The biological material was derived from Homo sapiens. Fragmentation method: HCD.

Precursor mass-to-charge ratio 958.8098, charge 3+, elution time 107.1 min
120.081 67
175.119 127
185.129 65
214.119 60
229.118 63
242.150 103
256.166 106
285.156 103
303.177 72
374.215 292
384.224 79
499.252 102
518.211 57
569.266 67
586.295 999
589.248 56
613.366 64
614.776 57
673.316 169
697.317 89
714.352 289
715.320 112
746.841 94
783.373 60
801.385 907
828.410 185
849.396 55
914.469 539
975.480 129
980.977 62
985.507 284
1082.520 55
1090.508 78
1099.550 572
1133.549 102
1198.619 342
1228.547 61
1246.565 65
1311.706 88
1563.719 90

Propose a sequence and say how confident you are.
AALQDSELFDSSVEAIVNAISQPDAQR
Confidence: almost certain

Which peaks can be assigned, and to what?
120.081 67 imm. F
175.119 127 y1
185.129 65 int. AL
214.119 60 int. VN
229.118 63 int. VE
242.150 103 int. LQ
256.166 106 b3
285.156 103 int. VNA
303.177 72 y2
374.215 292 y3
384.224 79 b4
499.252 102 b5
518.211 57 ?
569.266 67 ?
586.295 999 ?
589.248 56 ?
613.366 64 ?
614.776 57 ?
673.316 169 ?
697.317 89 b7-H2O
714.352 289 y6
715.320 112 b7
746.841 94 ?
783.373 60 y7-H2O
801.385 907 y7
828.410 185 b8
849.396 55 ?
914.469 539 y8
975.480 129 b9
980.977 62 ?
985.507 284 y9
1082.520 55 y10-NH3
1090.508 78 b10
1099.550 572 y10
1133.549 102 ?
1198.619 342 y11
1228.547 61 ?
1246.565 65 b12-H2O
1311.706 88 y12
1563.719 90 b15

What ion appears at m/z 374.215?
m/z 374.215 is identified as y3, representing the last 3 residues (AQR), charge 1+.

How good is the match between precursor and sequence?
The m/z calculates to 958.8087, so the error is +1.1 ppm.

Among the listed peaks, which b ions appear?
b3, b4, b5, b7, b8, b9, b10 and b15.